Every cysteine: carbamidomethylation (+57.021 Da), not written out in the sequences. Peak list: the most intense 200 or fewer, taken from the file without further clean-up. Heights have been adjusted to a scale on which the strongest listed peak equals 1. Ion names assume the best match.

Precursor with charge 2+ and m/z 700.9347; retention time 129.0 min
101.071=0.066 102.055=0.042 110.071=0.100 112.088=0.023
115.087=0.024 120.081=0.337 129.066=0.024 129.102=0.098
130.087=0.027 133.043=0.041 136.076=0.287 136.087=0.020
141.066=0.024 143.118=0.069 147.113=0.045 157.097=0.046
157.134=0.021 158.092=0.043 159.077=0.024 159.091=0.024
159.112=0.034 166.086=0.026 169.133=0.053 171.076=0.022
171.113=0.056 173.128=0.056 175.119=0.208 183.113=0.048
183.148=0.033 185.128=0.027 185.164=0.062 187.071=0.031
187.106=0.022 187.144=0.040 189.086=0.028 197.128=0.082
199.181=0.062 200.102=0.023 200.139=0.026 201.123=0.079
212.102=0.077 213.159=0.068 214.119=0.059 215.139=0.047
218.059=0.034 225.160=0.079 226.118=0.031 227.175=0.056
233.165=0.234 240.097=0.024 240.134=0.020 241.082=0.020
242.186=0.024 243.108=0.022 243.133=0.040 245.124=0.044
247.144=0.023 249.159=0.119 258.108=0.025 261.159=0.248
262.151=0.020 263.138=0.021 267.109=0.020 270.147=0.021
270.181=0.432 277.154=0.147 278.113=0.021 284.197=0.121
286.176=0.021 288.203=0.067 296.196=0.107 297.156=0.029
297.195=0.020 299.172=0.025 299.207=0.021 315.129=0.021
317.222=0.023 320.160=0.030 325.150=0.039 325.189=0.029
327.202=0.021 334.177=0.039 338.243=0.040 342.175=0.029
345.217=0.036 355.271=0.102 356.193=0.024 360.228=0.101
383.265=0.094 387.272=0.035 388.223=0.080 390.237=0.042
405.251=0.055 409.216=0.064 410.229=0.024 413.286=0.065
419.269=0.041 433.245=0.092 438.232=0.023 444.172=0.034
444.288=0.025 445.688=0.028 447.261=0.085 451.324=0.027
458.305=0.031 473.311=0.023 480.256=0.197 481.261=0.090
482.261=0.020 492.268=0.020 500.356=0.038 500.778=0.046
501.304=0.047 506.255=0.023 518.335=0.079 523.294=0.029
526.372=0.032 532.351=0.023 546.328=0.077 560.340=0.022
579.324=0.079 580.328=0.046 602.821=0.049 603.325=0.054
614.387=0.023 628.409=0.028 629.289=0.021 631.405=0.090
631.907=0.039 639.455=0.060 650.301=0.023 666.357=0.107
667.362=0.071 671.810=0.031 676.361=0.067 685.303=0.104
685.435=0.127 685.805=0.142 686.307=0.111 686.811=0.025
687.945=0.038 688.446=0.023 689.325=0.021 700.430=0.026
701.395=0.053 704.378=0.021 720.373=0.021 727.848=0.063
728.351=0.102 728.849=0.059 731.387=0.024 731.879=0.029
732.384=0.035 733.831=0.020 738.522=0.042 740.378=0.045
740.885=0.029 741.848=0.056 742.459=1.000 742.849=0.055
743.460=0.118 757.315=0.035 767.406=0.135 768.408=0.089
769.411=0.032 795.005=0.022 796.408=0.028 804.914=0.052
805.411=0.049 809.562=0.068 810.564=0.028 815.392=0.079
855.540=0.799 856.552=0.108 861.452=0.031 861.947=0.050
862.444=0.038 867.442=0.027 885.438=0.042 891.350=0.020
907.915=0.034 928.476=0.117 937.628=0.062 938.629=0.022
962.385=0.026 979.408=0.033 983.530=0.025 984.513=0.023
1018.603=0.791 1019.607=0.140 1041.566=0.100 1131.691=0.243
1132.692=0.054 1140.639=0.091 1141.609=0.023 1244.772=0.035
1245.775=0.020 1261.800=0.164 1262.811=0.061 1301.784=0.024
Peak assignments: 175.119 y1; 288.203 y2; 387.272 y3; 500.356 y4; 628.409 y5; 685.435 y6; 742.459 y7; 855.540 y8; 1018.603 y9; 1131.691 y10; 1244.772 y11; 1301.784 y12; 157.097 b2; 270.181 b3; 383.265 b4; 546.328 b5; 158.092 y1-NH3; 129.102 a2; 242.186 a3; 355.271 a4; 518.335 a5; 143.118 internal GI-CO; 171.113 internal GI; 185.164 internal LV-CO; 199.181 internal IL-CO; 213.159 internal LV; 227.175 internal IL; 243.108 internal GGQ; 249.159 internal LY-CO; 277.154 internal LY; 284.197 internal GIL; 299.172 internal GQL; 334.177 internal YLG; 356.193 internal LGGQ; 390.237 internal ILY; 447.261 internal GILY; 101.071 Q immonium; 112.088 R-NH3 immonium; 136.076 Y immonium; 743.460 y7+i; 1019.607 y9+i; 1132.692 y10+i; 1245.775 y11+i
Proposed peptides: {"VGILYLGGQLVIR": "firm, 99%"}
PTMs: none
Chemical formula: C66H113N17O16
Mass error: -0.2 ppm
Matched intensity: 44%
Backbone bonds with an ion: 12 of 12
Organism: Mus musculus
Precursor neutral mass: 1399.855 Da
Probable co-eluting peptide: LFVLLEYNYVK, 2+, precursor 700.89. Ions: 147.113 y1; 261.159 b2; 360.228 b3; 473.311 b4; 815.392 y6; 928.476 y7; 1041.566 y8

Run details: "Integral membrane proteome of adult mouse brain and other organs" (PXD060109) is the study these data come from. The sample material stems from Mus musculus. Recorded for this sample: genotype: wild type; material: spleen; extract: integral membrane fraction (carbonate-extracted); time: adult. Enzyme: trypsin.